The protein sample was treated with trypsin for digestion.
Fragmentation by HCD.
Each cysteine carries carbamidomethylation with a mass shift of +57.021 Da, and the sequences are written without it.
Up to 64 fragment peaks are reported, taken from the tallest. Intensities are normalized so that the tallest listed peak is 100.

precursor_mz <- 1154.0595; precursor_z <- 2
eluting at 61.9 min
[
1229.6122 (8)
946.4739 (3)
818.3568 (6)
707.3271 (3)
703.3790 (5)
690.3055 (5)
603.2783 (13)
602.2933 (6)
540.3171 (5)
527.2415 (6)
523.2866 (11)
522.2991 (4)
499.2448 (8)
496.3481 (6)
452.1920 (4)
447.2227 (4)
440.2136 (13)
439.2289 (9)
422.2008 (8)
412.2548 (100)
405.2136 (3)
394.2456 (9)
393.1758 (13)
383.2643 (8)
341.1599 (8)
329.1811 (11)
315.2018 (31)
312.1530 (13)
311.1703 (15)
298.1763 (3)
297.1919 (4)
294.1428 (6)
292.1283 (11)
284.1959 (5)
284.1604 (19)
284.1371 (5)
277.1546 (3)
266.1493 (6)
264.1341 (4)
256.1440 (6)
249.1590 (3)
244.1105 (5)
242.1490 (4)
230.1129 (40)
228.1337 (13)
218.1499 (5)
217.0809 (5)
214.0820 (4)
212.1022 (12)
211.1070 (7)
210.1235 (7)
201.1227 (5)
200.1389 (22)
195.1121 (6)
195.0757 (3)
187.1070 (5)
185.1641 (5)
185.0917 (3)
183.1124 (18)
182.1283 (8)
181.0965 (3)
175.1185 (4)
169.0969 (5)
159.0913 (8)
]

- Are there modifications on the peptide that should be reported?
  Modifications to report: none.

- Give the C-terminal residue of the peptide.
  Lysine, written K.

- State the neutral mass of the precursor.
  Take the m/z, subtract 1.00728, multiply what remains by 2, and you get 2306.104 Da.

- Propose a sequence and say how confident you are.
  QVTQYISEEPWGWYQPPAK
Probability correct: 0.98
Also possible: none

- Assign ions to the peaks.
  218.1499  y2
315.2018  y3
412.2548  y4
540.3171  y5
703.3790  y6
946.4739  y8
1229.6122  y10
228.1337  b2
329.1811  b3
201.1227  y2-NH3
297.1919  y3-H2O
298.1763  y3-NH3
394.2456  y4-H2O
523.2866  y5-NH3
210.1235  b2-H2O
211.1070  b2-NH3
311.1703  b3-H2O
312.1530  b3-NH3
439.2289  b4-H2O
440.2136  b4-NH3
602.2933  b5-H2O
603.2783  b5-NH3
200.1389  a2
169.0969  int(PA)
195.1121  int(PP)
212.1022  int(TQ-H2O)
217.0809  int(SE)
230.1129  int(TQ)
249.1590  int(YI-CO)
256.1440  int(PW-CO)
264.1341  int(QY-CO)
266.1493  int(PPA)
277.1546  int(YI)
284.1371  int(PW)
292.1283  int(QY)
341.1599  int(PWG)
393.1758  int(TQY)
405.2136  int(QYI)
527.2415  int(PWGW)
690.3055  int(PWGWY)
818.3568  int(PWGWYQ)
159.0913  imm W

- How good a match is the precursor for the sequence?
  The mass error is +1.6 ppm, as the calculated m/z is 1154.0577.

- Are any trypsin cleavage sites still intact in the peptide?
  Count: 0.

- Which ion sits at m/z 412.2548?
  m/z 412.2548 is assigned as y4, that is, the last 4 residues (PPAK), charge 1+.